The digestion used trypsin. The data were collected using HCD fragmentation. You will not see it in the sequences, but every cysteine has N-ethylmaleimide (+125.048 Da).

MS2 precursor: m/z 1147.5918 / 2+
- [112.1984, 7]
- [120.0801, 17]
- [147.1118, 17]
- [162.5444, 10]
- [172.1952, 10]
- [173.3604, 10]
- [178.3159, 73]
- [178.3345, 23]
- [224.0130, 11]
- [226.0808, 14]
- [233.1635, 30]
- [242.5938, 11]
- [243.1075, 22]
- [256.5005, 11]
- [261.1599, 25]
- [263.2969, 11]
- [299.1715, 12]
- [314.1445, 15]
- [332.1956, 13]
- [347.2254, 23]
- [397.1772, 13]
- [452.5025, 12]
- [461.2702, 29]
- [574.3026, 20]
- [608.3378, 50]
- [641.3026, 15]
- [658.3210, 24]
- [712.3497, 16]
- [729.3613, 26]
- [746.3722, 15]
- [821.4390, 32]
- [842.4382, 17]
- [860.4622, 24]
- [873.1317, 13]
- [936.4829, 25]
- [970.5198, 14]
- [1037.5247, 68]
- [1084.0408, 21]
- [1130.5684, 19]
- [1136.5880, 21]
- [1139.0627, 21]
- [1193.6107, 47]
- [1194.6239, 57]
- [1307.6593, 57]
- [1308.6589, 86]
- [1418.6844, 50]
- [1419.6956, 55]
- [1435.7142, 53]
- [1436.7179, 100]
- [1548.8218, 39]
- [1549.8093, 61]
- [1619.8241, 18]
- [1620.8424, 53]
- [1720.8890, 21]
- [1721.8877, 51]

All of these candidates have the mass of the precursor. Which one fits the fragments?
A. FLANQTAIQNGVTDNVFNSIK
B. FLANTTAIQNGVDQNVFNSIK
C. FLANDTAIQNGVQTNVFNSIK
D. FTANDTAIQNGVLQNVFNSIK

Candidate A. Matched fragment ions of the b and y series: 18 for A, 7 for B, 7 for C and 5 for D.

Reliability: confident
Ions assigned: 147.1118 -> y1 | 347.2254 -> y3 | 461.2702 -> y4 | 608.3378 -> y5 | 821.4390 -> y7 | 936.4829 -> y8 | 1037.5247 -> y9 | 1136.5880 -> y10 | 1193.6107 -> y11 | 1307.6593 -> y12 | 1435.7142 -> y13 | 1548.8218 -> y14 | 1619.8241 -> y15 | 1720.8890 -> y16 | 261.1599 -> b2 | 332.1956 -> b3 | 574.3026 -> b5 | 746.3722 -> b7 | 1418.6844 -> y13-NH3 | 658.3210 -> b6-NH3 | 729.3613 -> b7-NH3 | 842.4382 -> b8-NH3 | 233.1635 -> a2 | 1139.0627 -> precursor-NH3^2 | 243.1075 -> int(NQ) | 299.1715 -> int(LAN) | 314.1445 -> int(ANQ) | 120.0801 -> immonium F | 1194.6239 -> y11 iso1 | 1308.6589 -> y12 iso1 | 1419.6956 -> y13-NH3 iso1